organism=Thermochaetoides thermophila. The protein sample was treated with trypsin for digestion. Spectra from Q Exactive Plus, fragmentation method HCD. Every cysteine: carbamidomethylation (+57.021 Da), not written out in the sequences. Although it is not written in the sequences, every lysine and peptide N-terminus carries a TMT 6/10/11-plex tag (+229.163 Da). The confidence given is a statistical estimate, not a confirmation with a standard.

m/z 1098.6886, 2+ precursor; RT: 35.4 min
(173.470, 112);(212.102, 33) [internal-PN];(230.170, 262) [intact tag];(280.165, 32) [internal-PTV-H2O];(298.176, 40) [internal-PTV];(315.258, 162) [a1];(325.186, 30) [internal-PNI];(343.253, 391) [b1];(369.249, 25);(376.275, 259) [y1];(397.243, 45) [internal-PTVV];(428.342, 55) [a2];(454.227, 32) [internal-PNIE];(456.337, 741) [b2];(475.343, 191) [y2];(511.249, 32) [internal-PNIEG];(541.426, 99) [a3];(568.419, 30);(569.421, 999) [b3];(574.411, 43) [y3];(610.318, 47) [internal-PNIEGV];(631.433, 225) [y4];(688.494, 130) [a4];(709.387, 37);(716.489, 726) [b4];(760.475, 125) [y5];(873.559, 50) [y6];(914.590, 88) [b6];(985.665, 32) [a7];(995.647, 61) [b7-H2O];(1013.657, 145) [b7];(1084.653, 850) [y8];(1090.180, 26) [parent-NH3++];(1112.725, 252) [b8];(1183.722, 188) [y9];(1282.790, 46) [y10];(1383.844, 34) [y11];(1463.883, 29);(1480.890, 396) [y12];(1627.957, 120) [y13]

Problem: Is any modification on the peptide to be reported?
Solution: None to report.

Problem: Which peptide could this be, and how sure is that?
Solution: ILIFPTVVPNIEGVVK, probability 99%

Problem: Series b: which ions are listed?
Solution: b1, b2, b3, b4, b6, b7 and b8.